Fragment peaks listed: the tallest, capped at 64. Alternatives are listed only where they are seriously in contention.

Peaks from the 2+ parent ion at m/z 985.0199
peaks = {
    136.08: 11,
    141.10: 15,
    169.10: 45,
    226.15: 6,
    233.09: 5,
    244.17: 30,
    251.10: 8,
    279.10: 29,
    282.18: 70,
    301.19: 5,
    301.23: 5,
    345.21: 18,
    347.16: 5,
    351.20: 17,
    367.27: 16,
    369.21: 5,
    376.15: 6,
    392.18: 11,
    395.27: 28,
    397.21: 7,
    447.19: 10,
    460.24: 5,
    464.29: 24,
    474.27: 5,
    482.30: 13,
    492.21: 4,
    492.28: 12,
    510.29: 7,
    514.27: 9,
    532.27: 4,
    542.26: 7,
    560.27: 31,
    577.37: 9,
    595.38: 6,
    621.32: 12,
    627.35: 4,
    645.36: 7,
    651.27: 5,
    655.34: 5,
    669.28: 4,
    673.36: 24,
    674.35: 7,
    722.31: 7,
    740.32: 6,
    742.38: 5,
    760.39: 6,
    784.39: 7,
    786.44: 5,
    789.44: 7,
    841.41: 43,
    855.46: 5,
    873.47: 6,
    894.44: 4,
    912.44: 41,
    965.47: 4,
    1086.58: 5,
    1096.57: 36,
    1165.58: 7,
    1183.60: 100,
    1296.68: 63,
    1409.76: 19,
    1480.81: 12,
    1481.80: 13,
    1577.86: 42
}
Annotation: {"immonium Y": 136.08, "int(PA-CO)": 141.10, "int(PA)": 169.10, "y2-H2O": 226.15, "y2": 244.17, "a2": 251.10, "b2": 279.10, "int(IPA)": 282.18, "y3": 345.21, "b3": 392.18, "int(IPAL)": 395.27, "int(DIPA)": 397.21, "y4-H2O": 474.27, "int(PALLS)": 482.30, "y4": 492.28, "a5": 532.27, "b5-H2O": 542.26, "b5": 560.27, "int(PALLSI)": 595.38, "y5": 621.32, "a6": 645.36, "b6-H2O": 655.34, "b6": 673.36, "y6": 784.39, "b7": 786.44, "y15²⁺": 789.44, "y7": 841.41, "b8-H2O": 855.46, "b8": 873.47, "y8-H2O": 894.44, "y8": 912.44, "y9-H2O": 965.47, "y10": 1096.57, "y11-H2O": 1165.58, "y11": 1183.60, "y12": 1296.68, "y13": 1409.76, "y14": 1480.81, "y14+i": 1481.80, "y15": 1577.86}
Best hit: YDIPALLSIAAGYEFTPK
How sure: 99%
PTMs: none
Molecular formula: C94H141N19O27
Mass error: +0.4 ppm
Bonds covered: 14 of 17
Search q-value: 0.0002
Species: Segatella baroniae
Measured neutral mass: 1968.025 Da
Order taken from the database: Y1-D2, I9-A10, P17-K18

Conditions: Sample organism: Segatella baroniae B14. Recorded for this sample: strain: B14; material: cells; medium: M2-B. Protein cleavage by trypsin. Mass spectrometer Q Exactive HF, fragmentation HCD.